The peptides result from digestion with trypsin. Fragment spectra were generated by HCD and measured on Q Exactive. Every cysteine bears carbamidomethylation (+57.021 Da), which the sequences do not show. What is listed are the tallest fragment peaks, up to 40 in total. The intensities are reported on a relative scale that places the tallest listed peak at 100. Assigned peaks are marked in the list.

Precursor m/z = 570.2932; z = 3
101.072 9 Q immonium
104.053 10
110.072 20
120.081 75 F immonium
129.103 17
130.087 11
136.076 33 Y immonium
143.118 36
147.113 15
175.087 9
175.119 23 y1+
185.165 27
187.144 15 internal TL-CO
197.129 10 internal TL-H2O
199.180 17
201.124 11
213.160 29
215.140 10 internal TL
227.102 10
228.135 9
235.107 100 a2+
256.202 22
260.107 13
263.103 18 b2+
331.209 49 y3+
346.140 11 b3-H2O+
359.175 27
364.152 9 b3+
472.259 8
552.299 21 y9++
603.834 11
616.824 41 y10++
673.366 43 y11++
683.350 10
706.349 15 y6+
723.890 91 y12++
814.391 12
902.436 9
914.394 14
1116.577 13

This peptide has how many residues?
The peptide has 14 residues.

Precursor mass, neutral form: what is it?
By the relation M = (m/z − 1.00728) × 3, M is 1707.858 Da.

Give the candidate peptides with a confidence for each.
DFTLEQLRPYDGVR
Chance of being right: 99%

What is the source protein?
Membrane-associated progesterone receptor component 1 (PGRMC1, Q5ZKN2, Gallus gallus), residues 70 to 83.

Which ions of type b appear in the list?
b2 and b3.

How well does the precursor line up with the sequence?
Compared with the calculated m/z (570.2933), the error amounts to -0.2 ppm.